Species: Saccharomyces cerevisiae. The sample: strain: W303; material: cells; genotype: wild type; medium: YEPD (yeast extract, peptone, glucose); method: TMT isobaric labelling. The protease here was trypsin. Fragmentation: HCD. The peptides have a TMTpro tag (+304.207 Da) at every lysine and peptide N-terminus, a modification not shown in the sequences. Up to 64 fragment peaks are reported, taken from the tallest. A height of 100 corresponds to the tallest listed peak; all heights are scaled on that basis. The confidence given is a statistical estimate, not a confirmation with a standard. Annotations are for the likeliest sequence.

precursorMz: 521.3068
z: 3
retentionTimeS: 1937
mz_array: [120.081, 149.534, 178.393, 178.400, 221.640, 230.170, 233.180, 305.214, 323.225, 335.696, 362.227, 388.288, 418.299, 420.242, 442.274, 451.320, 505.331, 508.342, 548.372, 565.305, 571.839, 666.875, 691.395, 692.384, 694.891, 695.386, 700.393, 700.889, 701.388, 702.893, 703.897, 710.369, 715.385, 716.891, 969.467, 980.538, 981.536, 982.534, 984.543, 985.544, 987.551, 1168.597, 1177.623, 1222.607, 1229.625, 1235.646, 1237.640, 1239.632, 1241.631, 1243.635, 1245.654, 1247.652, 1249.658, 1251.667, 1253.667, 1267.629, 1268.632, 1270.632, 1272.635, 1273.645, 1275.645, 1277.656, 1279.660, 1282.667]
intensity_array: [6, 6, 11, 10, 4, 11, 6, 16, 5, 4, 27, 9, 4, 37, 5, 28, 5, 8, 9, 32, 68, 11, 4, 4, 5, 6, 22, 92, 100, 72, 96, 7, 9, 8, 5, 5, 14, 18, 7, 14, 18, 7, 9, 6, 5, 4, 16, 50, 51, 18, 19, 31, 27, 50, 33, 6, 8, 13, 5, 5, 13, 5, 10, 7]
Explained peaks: no ion series assigned
Candidates, best first: unidentified
Measured neutral mass: 1560.899 Da